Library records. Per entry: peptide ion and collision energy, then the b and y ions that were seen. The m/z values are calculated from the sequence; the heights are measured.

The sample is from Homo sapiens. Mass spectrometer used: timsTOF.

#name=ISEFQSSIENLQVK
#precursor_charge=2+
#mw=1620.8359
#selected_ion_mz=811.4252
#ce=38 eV
#m/z, Relative intensity, ion
246.181, 44, y2
330.166, 25, b3
374.240, 31, y3
477.234, 34, b4
487.324, 16, y4
601.367, 36, y5
605.293, 52, b5
692.325, 26, b6
730.409, 42, y6
779.357, 24, b7
843.493, 43, y7
892.441, 39, b8
930.525, 25, y8
1017.557, 100, y9
1021.484, 14, b9
1135.527, 23, b10
1145.616, 23, y10
1248.611, 22, b11
1292.684, 39, y11
1376.669, 22, b12
1421.727, 14, y12
1508.759, 10, y13
$$$$

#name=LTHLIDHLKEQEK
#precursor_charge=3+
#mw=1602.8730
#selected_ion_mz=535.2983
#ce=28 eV
#m/z, Relative intensity, ion
215.139, 30, b2
276.155, 66, y2
352.198, 34, b3
387.721, 40, y6++
404.214, 19, y3
415.730, 58, b7++
456.251, 94, y7++
465.282, 47, b4
533.257, 58, y4
536.319, 37, b9++
570.306, 60, y9++
578.366, 19, b5
600.840, 19, b10++
626.848, 31, y10++
661.352, 47, y5
693.393, 19, b6
695.378, 100, y11++
729.391, 38, b12++
745.902, 25, y12++
774.436, 35, y6
830.452, 23, b7
911.495, 20, y7
1026.521, 19, y8
1071.631, 19, b9
1139.605, 30, y9
$$$$

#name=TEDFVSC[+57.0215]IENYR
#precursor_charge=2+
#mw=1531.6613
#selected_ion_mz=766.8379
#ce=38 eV
#m/z, Relative intensity, ion
231.098, 40, b2
338.182, 39, y2
346.124, 47, b3
452.225, 49, y3
493.193, 100, b4
581.268, 27, y4
592.261, 35, b5
679.293, 67, b6
694.352, 20, y5
839.324, 37, b7
854.383, 82, y6
941.415, 50, y7
952.408, 43, b8
1040.483, 38, y8
1081.451, 17, b9
1187.551, 20, y9
1302.578, 42, y10
$$$$

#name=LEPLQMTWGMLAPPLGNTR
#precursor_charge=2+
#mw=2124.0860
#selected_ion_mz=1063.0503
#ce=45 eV
#m/z, Relative intensity, ion
447.231, 9, y4
453.271, 13, b4
581.329, 25, b5
657.368, 16, y6
712.370, 30, b6
754.421, 100, y7
813.417, 11, b7
825.458, 17, y8
938.542, 28, y9
999.497, 28, b8
1056.518, 19, b9
1069.582, 15, y10
1126.604, 15, y11
1187.559, 9, b10
1300.643, 9, b11
1312.683, 13, y12
1371.680, 17, b12
1413.731, 19, y13
$$$$

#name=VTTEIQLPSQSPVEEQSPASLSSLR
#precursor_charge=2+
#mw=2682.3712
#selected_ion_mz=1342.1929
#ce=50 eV
#m/z, Relative intensity, ion
462.267, 99, y4
785.440, 70, b7
830.473, 100, y8
1303.649, 64, y12
1586.802, 47, y15
1638.822, 63, b15
$$$$

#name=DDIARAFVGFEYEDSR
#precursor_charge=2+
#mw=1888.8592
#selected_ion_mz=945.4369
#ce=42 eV
#m/z, Relative intensity, ion
571.283, 30, b5
888.457, 100, b8
945.395, 55, y7
945.479, 60, b9
1248.553, 48, y10
1319.590, 57, y11
$$$$